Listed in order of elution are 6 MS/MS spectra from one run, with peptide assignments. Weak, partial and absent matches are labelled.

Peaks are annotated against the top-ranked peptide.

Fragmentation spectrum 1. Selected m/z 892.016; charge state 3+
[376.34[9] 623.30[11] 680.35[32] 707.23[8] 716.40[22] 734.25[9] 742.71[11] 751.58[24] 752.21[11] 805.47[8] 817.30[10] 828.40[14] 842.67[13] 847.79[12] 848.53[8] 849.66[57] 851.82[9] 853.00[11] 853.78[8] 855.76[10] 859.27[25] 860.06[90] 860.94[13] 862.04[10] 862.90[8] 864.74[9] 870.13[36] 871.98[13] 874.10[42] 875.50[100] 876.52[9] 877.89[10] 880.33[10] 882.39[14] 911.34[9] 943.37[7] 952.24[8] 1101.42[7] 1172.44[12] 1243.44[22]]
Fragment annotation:
y3 +SC(cam)K(tmt) 623.30
y4 +G 680.35
y11²⁺ 716.40
b7 1101.42
b9 +AA 1243.44
b14²⁺ 882.39
y11-H2O²⁺ 707.23
y1 or y5²⁺ 376.34
b12-H2O²⁺ or y12-H2O²⁺ 742.71
b12²⁺ or y12²⁺ 752.21
y6 or y15²⁺ 911.34
y8 or b8 1172.44
Best match: (tmt)-M(ox)DPNC(triox)SC(cam)AAGDSC(cam)TC(cam)AGSC(cam)K(tmt)
Est. probability: 0.35
Lower-ranked matches: other (confidence 0.65)

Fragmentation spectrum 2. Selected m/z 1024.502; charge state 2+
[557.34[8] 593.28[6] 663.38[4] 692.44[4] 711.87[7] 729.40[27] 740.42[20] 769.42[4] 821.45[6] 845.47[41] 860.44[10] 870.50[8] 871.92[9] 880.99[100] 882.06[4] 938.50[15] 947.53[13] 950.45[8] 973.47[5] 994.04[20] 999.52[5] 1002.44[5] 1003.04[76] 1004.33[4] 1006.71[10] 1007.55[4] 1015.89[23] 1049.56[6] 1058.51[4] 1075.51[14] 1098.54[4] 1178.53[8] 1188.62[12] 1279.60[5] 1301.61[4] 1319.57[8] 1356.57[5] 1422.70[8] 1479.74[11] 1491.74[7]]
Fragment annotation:
y5 557.34
y7 +PN(deam) 769.42
y8 +T 870.50
y9 +E 999.52
y10 +V 1098.54
y12 +EE 1356.57
b3 +(tmt)-SFE 593.28
b4 +V 692.44
b5 +E 821.45
b6 +E 950.45
b7 +V 1049.56
b8 +E 1178.53
b9 +T 1279.60
b11 +PN(deam) 1491.74
Best match: (tmt)-SFEVEEVETPN(deam)STPPR
Est. probability: 0.90
Lower-ranked matches: none in contention
From protein: Septin-9 (SEPTIN9, Q9UHD8) | Order taken from the database: S1-E3, P10-N11, S12-R16

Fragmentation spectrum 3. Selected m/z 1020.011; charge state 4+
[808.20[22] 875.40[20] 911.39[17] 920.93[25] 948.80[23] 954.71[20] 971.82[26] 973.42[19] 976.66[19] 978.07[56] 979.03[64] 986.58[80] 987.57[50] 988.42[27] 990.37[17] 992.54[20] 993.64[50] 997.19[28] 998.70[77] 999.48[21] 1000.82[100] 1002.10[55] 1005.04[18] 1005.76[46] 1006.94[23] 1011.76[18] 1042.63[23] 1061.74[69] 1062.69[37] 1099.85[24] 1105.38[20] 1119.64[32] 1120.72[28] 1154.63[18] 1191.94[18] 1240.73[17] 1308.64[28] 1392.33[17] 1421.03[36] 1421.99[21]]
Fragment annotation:
y7 1119.64
y14²⁺ 976.66
y15²⁺ +G 1005.04
y16²⁺ +I 1061.74
y23²⁺ 1392.33
y24²⁺ +G 1421.03
b8 1042.63
b17²⁺ 920.93
b18²⁺ +D 978.07
b27³⁺ 986.58
b32³⁺ 1191.94
y7 M+1 1120.72
Best match: (tmt)-ILALESADGHGGC(cam)SAGNDIGPYGERDDQQVFIQK(tmt) as its M+1 isotope
Est. probability: 0.90
Lower-ranked matches: none in contention
From protein: SH3KBP1-binding protein 1 (SHKBP1, Q8TBC3) | Order taken from the database: I1-D8, G9-H10, G12-N17, P21-D27, Q28-I32, Q33-K34

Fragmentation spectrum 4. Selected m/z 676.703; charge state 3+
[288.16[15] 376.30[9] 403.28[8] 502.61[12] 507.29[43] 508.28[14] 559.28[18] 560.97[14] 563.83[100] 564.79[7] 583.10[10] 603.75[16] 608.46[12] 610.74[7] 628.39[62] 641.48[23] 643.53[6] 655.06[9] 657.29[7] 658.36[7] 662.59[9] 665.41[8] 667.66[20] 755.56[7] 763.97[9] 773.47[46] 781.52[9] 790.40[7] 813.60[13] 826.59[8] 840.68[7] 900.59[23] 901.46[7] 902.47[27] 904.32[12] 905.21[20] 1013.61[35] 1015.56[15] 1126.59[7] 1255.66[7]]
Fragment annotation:
y2 +LR 288.16
y3 +D 403.28
y5 +GV 559.28
y7 +VN(deam) 773.47
y8 +E 902.47
y9 +L 1015.56
b6 900.59
b7 +I 1013.61
b7²⁺ 507.29
b8 +L 1126.59
b8²⁺ 563.83
b9 +E 1255.66
b9²⁺ 628.39
b12²⁺ +VN(deam)G 763.97
b13²⁺ +V 813.60
b6 M+1 901.46
Best match: (tmt)-LWAGDQILEVN(deam)GVDLR
Est. probability: 0.95
Lower-ranked matches: none in contention
From protein: InaD-like protein (PATJ, Q8NI35) | Order taken from the database: L1-Q6, V10-N11, L15-R16

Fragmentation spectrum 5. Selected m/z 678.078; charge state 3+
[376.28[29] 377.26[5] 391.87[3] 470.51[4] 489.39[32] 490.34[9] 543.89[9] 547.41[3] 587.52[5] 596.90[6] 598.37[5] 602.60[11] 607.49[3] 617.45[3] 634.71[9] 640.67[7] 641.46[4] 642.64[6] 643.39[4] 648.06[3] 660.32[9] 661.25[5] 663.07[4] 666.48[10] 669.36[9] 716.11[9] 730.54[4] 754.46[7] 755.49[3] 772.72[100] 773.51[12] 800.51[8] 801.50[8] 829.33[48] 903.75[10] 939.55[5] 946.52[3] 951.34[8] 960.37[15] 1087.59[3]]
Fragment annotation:
y1 +K(tmt) 376.28
y2 +L 489.39
y3 +I 602.60
y4 +Q 730.54
y6 +SE 946.52
y7²⁺ +F 547.41
b6 754.46
b9 +GGA 939.55
b9²⁺ 470.51
b10²⁺ +F 543.89
b11²⁺ +S 587.52
b13²⁺ +EQ 716.11
b14²⁺ +I 772.72
b15²⁺ +L 829.33
y1 M+1 377.26
y2 M+1 490.34
b6 M+1 755.49
Best match: (tmt)-IGVAAIGGAFSEQILK(tmt)
Est. probability: 0.99
Lower-ranked matches: none in contention
From protein: NADP-dependent malic enzyme (ME1, P48163) | Specificity: one end was not made by the enzyme | Order taken from the database: I1-I6, G7-A9

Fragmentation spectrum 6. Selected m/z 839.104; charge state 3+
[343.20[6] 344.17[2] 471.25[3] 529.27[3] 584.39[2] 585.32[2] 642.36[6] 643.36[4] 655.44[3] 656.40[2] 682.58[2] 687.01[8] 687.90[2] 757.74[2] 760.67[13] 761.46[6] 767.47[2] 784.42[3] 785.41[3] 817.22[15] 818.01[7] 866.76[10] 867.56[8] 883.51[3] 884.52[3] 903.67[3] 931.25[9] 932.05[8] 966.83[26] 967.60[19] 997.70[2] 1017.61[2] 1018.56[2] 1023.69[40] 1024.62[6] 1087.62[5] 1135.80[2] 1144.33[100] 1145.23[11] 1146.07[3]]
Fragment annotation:
y3 +LPN 343.20
y4 +Q 471.25
y5 +L 584.39
y6 +A 655.44
y7 +E 784.42
y8 +V 883.51
b3 +(tmt)-DAI 529.27
b4 +I 642.36
b7 +TC(cam)N 1017.61
b10²⁺ +PEE 687.01
b11²⁺ +F 760.67
b12²⁺ +I 817.22
b13²⁺ +V 866.76
b14²⁺ +E 931.25
b15²⁺ +A 966.83
Best match: (tmt)-DAIITC(cam)NPEEFIVEALQLPN
Est. probability: 0.90
Lower-ranked matches: none in contention
From protein: Zinc phosphodiesterase ELAC protein 2 (ELAC2, Q9BQ52) | Specificity: one end was not made by the enzyme | Order taken from the database: D1-I3, T5-N7, P8-E10, L18-N20

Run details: Species of origin: Homo sapiens. Recorded for this sample: fraction: 5. Cleaved with trypsin. The measurements used Orbitrap Fusion Lumos as the mass spectrometer and CID for fragmentation. The fragment scans are low resolution (about ±0.5 m/z).